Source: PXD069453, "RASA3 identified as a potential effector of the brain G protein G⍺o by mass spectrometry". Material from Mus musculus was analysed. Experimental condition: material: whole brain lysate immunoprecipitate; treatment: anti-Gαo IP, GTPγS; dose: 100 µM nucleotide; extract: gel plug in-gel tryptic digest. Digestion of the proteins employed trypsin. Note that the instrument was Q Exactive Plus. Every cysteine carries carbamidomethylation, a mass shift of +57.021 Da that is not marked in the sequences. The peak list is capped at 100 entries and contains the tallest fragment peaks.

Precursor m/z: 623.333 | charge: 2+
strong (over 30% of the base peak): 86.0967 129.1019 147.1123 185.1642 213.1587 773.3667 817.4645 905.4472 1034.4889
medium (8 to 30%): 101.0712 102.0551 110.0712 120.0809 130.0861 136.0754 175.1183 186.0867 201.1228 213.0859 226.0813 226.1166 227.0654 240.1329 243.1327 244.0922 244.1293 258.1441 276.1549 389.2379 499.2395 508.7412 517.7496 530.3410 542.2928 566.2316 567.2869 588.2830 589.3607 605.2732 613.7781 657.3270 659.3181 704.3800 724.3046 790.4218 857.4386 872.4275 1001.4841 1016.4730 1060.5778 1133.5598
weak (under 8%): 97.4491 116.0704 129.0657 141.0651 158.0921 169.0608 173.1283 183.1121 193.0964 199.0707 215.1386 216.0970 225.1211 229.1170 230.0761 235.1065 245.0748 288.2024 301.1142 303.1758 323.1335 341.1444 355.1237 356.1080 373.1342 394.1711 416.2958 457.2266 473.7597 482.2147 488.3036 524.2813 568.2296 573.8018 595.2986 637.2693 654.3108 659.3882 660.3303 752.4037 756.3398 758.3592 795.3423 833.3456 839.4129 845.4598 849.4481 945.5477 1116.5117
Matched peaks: 147.1123 is y(1) +K, 276.1549 is y(2) +E, 389.2379 is y(3) +L, 488.3036 is y(4) +V, 589.3607 is y(5) +T, 704.3800 is y(6) +D, 817.4645 is y(7) +L, 945.5477 is y(8) +K, 1060.5778 is y(9) +D, 186.0867 is b(2) +AN, 301.1142 is b(3) +D, 542.2928 is b(5) +KL, 657.3270 is b(6) +D, 758.3592 is b(7) +T, 857.4386 is b(8) +V, 129.1019 is y(1)-H2O, 130.0861 is y(1)-NH3, 258.1441 is y(2)-H2O, 169.0608 is b(2)-NH3, 524.2813 is b(5)-H2O, 839.4129 is b(8)-H2O, 158.0921 is a(2), 86.0967 is L/I immonium, 102.0551 is E immonium
Ranked matches:
#1 ANDKLDTVLEK, 90%
Calculated mass: 1244.6612 Da
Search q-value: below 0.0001
Species: Mus musculus
Order not fixed by the main ion series: A1-N2
Probably co-isolated: LVEDMENKIR/2 at m/z 623.83, with 175.1183 is y(1), 213.1587 is b(2), 288.2024 is y(2), 416.2958 is y(3), 457.2266 is b(4), 530.3410 is y(4), 790.4218 is y(6), 905.4472 is y(7), 1034.4889 is y(8), 1133.5598 is y(9)